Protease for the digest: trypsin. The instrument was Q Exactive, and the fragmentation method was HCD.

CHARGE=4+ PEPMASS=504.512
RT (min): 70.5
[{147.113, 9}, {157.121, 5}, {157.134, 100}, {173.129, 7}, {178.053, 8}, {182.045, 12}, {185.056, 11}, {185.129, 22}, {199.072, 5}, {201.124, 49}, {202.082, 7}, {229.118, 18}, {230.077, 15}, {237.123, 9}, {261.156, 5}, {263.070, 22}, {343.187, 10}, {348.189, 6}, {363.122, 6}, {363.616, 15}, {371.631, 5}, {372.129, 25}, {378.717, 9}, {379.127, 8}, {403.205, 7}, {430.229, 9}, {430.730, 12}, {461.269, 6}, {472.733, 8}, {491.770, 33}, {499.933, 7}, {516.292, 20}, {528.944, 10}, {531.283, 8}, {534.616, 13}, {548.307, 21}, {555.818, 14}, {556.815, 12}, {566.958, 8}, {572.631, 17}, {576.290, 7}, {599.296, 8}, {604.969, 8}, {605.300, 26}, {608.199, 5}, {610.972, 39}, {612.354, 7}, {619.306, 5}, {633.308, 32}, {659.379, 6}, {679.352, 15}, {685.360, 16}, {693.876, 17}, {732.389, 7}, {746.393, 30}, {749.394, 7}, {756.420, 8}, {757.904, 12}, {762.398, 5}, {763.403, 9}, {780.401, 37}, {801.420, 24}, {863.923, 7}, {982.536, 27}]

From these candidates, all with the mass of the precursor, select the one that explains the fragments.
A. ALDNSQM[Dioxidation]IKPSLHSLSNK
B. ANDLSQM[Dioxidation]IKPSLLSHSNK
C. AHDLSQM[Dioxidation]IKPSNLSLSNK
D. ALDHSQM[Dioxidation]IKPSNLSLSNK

Best fit: A

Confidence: 90%
Fragment annotation:
147.11	y1
157.13	a2
173.13	SL-CO internal
185.13	b2
201.12	SL internal
202.08	NS internal
229.12	LD internal
230.08	DN internal
261.16	y2
343.19	y6 2+
348.19	y3
379.13	SQM[Dioxidation] internal
461.27	y4
491.77	y9 2+
531.28	y5-NH3
534.62	y14 3+
548.31	y5
555.82	y10 2+
572.63	y15 3+
610.97	y16 3+
612.35	y11 2+
685.36	y6
693.88	y12 2+
749.39	y13-NH3 2+
757.90	y13 2+
801.42	y14 2+
982.54	y9